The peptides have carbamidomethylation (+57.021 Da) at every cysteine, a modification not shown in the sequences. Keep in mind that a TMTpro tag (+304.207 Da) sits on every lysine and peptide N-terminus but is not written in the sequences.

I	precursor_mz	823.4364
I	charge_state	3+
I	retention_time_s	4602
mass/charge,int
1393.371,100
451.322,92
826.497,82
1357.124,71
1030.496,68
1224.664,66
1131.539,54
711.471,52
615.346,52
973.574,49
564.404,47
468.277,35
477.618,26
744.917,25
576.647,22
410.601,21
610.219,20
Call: YFWNDTIHNFDFLK (confident)
Modified residues: only the fixed ones
Formula: C107[13C]14H168N22[15N]4O29
Explained intensity: 68%
Cleavages seen: 10 of 13
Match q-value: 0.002
Protein's organism: Homo sapiens
Order not fixed by the main ion series: W3-D5, H8-N9
Identified fragments:
451.32: y1+
564.40: y2+
711.47: y3+
826.50: y4+
973.57: y5+
1224.66: y7+
468.28: b1+
615.35: b2+
1030.50: b5+
1131.54: b6+

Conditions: The sample was obtained from Homo sapiens. Urea lysis, reduction/alkylation, Lys-C digestion, TMTpro 16-plex labelling, pooling, high-pH reversed-phase fractionation into 24 concatenated fractions; nanoLC C18 120-min gradient, Q Exactive HF-X, top-20 DDA. Experimental condition: run type: fraction series; extract: whole proteome (no phospho-enrichment); tmt channels: vehicle (DMSO) or ALK inhibitor (AL1), monoculture or coculture with fibroblasts, 4 replicates each; fraction: 24.